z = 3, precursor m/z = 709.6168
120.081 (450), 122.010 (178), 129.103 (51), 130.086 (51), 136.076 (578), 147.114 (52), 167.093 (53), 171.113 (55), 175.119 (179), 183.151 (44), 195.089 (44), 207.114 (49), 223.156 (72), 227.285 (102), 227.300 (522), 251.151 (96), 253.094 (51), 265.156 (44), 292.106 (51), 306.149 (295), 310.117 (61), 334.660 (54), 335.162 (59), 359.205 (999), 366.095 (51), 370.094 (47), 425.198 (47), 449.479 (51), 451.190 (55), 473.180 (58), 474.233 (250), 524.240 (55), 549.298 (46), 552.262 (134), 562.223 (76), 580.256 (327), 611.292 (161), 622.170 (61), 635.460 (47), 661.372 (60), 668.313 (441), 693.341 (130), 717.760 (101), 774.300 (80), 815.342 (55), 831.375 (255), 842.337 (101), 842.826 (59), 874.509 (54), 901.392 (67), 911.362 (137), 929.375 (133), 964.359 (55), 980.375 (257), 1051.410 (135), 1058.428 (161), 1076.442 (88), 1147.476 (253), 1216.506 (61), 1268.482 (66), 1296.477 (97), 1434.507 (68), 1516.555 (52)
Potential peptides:
#1 (-17.03)-QMSLHLC(+45.99)SFAC(+45.99)YGHDPSR: 99%
Mods: cyclisation to pyroglutamate on the N-terminus, methylthio (MMTS) blocking on C7 and methylthio (MMTS) blocking on C11; Theoretical neutral mass: 2125.8301 Da; Backbone bonds with an ion: 13 of 17; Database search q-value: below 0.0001; Source protein: Oil body-associated protein 2A (OBAP2A, Q941A4); Protein positions: 48-65
Assignments:
120.081 450 F immonium
122.010 178 ?
129.103 51 ?
130.086 51 ?
136.076 578 Y immonium
147.114 52 ?
167.093 53 internal-GH-CO
171.113 55 ?
175.119 179 y1
183.151 44 ?
195.089 44 internal-GH
207.114 49 ?
223.156 72 internal-LH-CO
227.285 102 ?
227.300 522 ?
251.151 96 internal-LH
253.094 51 internal-HD
265.156 44 ?
292.106 51 ?
306.149 295 y5++
310.117 61 internal-GHD
334.660 54 y6++
335.162 59 ?
359.205 999 y3
366.095 51 ?
370.094 47 ?
425.198 47 ?
449.479 51 ?
451.190 55 ?
473.180 58 internal-YGHD
474.233 250 y4
524.240 55 ?
549.298 46 ?
552.262 134 a5
562.223 76 ?
580.256 327 b5
611.292 161 y5
622.170 61 ?
635.460 47 ?
661.372 60 ?
668.313 441 y6
693.341 130 b6
717.760 101 y12++
774.300 80 y13++
815.342 55 ?
831.375 255 y7
842.337 101 b7
842.826 59 y14++
874.509 54 ?
901.392 67 ?
911.362 137 b8-H2O
929.375 133 b8
964.359 55 ?
980.375 257 y8
1051.410 135 y9
1058.428 161 b9-H2O
1076.442 88 b9
1147.476 253 b10
1216.506 61 ?
1268.482 66 y11-NH3
1296.477 97 b11
1434.507 68 y12
1516.555 52 b13

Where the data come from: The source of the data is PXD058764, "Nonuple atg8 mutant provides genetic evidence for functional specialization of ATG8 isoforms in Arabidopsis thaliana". This sample is of Arabidopsis thaliana origin. Conditions of this sample: strain: Col-0; material: seedlings, 7-day-old; extract: streptavidin pull-down of biotinylated proteins, on-bead trypsin digest. Proteolytic enzyme: trypsin. MS2 spectra: HCD, acquired on Orbitrap Exploris 480.